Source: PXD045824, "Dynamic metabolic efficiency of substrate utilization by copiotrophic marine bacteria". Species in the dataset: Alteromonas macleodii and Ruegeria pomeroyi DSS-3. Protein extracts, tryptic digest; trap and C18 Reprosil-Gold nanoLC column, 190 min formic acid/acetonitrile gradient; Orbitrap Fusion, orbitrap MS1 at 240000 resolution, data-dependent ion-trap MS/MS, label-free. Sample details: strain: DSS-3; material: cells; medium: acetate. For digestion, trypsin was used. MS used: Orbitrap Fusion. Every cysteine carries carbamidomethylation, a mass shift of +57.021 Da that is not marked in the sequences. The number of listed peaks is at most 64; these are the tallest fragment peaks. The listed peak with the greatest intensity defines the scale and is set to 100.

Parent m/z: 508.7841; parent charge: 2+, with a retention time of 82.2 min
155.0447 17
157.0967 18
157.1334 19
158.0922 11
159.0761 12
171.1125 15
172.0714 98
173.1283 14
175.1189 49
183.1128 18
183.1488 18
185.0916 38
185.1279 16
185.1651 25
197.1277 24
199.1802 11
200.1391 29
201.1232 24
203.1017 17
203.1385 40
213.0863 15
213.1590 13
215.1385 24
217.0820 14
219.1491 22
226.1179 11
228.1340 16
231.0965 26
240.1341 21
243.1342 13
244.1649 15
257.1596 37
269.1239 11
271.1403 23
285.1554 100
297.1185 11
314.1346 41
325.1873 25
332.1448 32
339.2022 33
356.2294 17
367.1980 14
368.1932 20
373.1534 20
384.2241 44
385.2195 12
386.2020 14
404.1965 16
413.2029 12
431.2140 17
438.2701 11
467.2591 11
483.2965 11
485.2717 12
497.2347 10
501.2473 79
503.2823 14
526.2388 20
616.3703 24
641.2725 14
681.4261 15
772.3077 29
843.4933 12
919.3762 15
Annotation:
  155.0447 b2-NH3
  172.0714 b2
  185.1279 y2-H2O
  203.1385 y2
  257.1596 a3
  285.1554 b3
  314.1346 internal TTE-H2O
  332.1448 internal TTE
  356.2294 a4
  367.1980 b4-NH3
  384.2241 b4
  431.2140 internal VTTE
  483.2965 b5
Top candidate: GNIVVTTEIA (fairly high, 95%)
Calculated monoisotopic mass: 1015.5550 Da
Precursor error: -1.3 ppm
Protein: Organic hydroperoxide resistance protein (ohr, Q5LX35)
Order not shown by the fragments: G1-N2, T6-E8, I9-A10